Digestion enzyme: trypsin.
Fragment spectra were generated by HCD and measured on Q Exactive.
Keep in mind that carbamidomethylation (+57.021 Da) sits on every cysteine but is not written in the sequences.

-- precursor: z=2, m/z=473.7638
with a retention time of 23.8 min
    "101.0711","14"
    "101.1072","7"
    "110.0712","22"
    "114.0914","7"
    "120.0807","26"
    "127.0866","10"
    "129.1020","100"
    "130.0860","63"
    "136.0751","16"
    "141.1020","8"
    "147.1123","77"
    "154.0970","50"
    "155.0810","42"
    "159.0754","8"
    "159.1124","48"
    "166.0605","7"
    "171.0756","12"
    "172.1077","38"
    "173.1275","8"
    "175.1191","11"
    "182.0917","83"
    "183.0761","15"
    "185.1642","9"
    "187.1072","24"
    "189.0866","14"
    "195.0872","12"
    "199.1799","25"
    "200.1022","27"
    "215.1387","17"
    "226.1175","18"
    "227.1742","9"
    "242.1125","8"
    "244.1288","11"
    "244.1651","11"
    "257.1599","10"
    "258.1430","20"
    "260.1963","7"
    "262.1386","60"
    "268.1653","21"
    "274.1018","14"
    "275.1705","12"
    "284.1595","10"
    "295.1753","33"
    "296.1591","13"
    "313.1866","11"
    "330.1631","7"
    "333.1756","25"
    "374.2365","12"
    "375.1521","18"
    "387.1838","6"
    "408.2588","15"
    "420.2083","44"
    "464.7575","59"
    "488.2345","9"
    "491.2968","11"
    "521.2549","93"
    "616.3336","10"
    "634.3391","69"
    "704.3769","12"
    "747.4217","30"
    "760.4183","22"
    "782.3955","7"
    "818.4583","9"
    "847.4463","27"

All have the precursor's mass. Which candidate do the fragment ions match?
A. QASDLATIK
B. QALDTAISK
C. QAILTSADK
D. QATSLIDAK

C; QAILTSADK. Matched ions (b and y): 5 for A, 6 for B, 10 for C and 5 for D.

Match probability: 0.99
Fragment ions:
101.07	a1
101.11	imm K
129.10	y1-18
130.09	y1-17
147.11	y1
159.08	int(SA)
171.08	int(TS-18)
172.11	a2
182.09	b2-18
183.08	b2-17
189.09	int(TS)
199.18	int(IL-28)
200.10	b2
215.14	int(LT)
227.17	int(IL)
244.13	y2-18
262.14	y2
274.10	int(SAD)
295.18	b3-18
296.16	b3-17
313.19	b3
333.18	y3
375.15	int(TSAD)
408.26	b4-18
420.21	y4
464.76	parent-18^2+
521.25	y5
616.33	y6-18
634.34	y6
747.42	y7
782.40	b8-18
818.46	y8